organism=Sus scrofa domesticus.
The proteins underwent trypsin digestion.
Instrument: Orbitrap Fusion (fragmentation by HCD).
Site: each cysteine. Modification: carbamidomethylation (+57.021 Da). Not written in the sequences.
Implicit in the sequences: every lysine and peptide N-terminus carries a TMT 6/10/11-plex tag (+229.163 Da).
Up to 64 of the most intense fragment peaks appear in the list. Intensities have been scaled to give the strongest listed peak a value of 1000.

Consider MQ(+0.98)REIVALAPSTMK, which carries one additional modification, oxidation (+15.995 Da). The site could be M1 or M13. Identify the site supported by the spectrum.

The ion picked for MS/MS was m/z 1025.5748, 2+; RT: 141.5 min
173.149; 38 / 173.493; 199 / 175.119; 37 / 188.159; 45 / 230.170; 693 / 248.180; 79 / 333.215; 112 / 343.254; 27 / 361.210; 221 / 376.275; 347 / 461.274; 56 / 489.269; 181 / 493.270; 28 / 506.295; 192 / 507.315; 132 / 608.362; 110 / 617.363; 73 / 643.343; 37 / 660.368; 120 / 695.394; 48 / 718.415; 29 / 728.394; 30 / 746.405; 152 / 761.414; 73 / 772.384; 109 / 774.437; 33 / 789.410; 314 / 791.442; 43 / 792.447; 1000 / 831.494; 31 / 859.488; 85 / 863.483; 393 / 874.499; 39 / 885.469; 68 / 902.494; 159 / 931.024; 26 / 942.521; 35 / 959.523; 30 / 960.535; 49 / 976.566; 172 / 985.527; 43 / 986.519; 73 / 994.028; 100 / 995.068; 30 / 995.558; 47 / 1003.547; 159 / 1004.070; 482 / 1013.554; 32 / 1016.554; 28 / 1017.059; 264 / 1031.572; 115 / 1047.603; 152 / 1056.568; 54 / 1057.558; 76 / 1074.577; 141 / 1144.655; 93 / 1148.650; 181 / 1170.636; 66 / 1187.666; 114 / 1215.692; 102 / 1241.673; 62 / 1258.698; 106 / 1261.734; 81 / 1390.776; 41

Evidence: y(5) at 792.447, y(6) at 863.483 and y(7) at 976.566. Fits M1. Does not fit M13. M1 carries the modification: M(+15.99)Q(+0.98)REIVALAPSTMK.

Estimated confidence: good, 90%
What each peak is:
792.447: y(5)
230.170: intact tag
863.483: y(6)
376.275: y(1)
1017.059: precursor-NH3^2+
976.566: y(7)
1003.547: b(6)
1047.603: y(8)
1074.577: b(7)
507.315: y(2)
1187.666: b(8)
608.362: y(3)
1258.698: b(9)
1057.558: b(7)-NH3
986.519: b(6)-NH3
1170.636: b(8)-NH3
1241.673: b(9)-NH3
1056.568: b(7)-H2O
695.394: y(4)
985.527: b(6)-H2O
774.437: y(5)-H2O